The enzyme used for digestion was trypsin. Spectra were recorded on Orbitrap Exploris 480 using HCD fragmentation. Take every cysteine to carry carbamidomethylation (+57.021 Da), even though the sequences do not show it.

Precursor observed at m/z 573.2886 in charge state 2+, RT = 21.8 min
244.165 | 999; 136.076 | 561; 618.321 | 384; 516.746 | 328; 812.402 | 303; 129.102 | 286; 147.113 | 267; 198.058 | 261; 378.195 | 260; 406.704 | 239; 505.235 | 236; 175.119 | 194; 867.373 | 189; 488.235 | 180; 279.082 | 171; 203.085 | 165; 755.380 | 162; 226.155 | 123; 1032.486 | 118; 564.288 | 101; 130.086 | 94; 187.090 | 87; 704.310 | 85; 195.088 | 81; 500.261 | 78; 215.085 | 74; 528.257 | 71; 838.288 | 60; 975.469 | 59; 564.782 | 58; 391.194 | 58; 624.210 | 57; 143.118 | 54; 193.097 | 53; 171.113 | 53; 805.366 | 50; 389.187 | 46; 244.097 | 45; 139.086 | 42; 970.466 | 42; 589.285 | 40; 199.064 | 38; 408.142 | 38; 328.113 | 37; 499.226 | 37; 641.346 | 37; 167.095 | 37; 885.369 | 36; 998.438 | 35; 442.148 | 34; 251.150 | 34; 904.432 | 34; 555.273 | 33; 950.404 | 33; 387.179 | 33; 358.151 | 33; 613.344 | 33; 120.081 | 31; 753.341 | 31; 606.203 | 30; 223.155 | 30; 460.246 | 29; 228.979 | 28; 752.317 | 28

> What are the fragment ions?
136.076 immonium Y; 143.118 a2; 171.113 b2; 175.119 y1; 195.088 int. GH; 223.155 int. HL-CO; 251.150 int. HL; 358.151 int. YGH; 378.195 b7 2+; 391.194 b4; 406.704 y7 2+; 488.235 y8 2+; 500.261 a5; 505.235 y4; 516.746 y9 2+; 528.257 b5; 564.288 parent-H2O 2+; 613.344 a6; 618.321 y5; 641.346 b6; 755.380 b7; 812.402 y7; 975.469 y8; 1032.486 y9

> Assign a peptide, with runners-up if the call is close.
LGYGHLNSER
Confidence: 0.99

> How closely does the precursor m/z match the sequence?
Error +0.1 ppm vs. calculated m/z 573.2885.

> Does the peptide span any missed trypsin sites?
No, none.

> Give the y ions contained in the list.
y1, y4, y5, y7, y8 and y9.